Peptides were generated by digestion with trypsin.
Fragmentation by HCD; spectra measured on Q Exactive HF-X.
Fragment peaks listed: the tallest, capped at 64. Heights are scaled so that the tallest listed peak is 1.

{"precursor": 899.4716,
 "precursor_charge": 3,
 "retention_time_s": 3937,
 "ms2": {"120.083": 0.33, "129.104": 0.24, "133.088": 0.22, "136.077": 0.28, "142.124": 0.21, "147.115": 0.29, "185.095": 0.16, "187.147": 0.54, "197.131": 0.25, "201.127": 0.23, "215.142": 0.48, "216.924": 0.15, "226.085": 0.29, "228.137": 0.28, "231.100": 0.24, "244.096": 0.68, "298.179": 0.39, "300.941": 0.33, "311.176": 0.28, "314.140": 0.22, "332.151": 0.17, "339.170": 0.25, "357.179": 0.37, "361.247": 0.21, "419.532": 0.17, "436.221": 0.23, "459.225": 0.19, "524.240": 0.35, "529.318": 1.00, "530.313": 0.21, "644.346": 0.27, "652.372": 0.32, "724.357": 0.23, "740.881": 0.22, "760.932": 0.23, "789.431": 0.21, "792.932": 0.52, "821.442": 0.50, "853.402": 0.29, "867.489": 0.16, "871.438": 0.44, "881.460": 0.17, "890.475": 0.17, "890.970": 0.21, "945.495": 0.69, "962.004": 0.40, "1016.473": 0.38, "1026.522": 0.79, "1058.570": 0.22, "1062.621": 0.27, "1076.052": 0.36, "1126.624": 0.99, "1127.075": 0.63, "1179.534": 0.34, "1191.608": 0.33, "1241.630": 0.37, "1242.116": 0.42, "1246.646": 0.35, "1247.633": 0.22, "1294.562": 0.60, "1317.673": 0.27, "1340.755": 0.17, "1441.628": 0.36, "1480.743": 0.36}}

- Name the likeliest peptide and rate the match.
  1) LTTETVETDLIYAGMIGMIDPERK, 0.99

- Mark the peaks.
  y1 +K 147.115, y4 +PER 529.318, y5 +D 644.346, y8 +GMI 945.495, y9 +I 1058.570, y11 +GM 1246.646, y12 +A 1317.673, y13 +Y 1480.743, y13^2 740.881, y17^2 962.004, y18^2 +E 1026.522, y19^2 +V 1076.052, y22^2 +TET 1241.630, b2 +LT 215.142, y1-H2O 129.104, y7-NH3 871.438, y7-NH3^2 436.221, b2-H2O 197.131, b3-H2O 298.179, a2 187.147, int TTE-H2O 314.140, int TTE 332.151, Imm-Y 136.077
Likely interfering peptide: ENLFDYYESIFDDK/2 at m/z 899.41, with b2 244.096, b3 357.179, y4 524.240, y6 724.357, y7 853.402, y8 1016.473, y9 1179.534, y10 1294.562, y11 1441.628